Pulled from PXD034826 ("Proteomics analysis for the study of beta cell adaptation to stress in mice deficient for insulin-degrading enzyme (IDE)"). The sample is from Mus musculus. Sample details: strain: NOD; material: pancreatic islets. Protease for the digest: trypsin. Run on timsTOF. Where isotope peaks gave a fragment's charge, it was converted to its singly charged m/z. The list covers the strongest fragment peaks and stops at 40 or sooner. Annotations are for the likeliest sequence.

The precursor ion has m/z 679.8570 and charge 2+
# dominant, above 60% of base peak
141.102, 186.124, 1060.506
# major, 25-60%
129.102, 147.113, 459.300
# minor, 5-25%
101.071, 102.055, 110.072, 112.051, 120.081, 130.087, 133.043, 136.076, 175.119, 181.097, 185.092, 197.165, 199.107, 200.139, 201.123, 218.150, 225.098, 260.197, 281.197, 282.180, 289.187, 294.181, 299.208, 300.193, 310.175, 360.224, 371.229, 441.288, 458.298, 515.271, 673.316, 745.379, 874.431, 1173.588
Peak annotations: y1 +K (147.113), y2 +A (218.150), y3 +A (289.187), y4 +A (360.224), y7 +EQQ (745.379), y8 +E (874.431), y9 +W (1060.506), y10 +L (1173.588), b1 +(cam)-K (186.124), b2 +L (299.208), y1-H2O (129.102), y1-NH3 (130.087), y2-H2O (200.139), y2-NH3 (201.123), b2-H2O (281.197), b2-NH3 (282.180), immonium Q (101.071), immonium E (102.055)
Peptide matches:
- (cam)-KLWEEQQAAAK 80%
- K(cam)LWEEQQAAAK 5%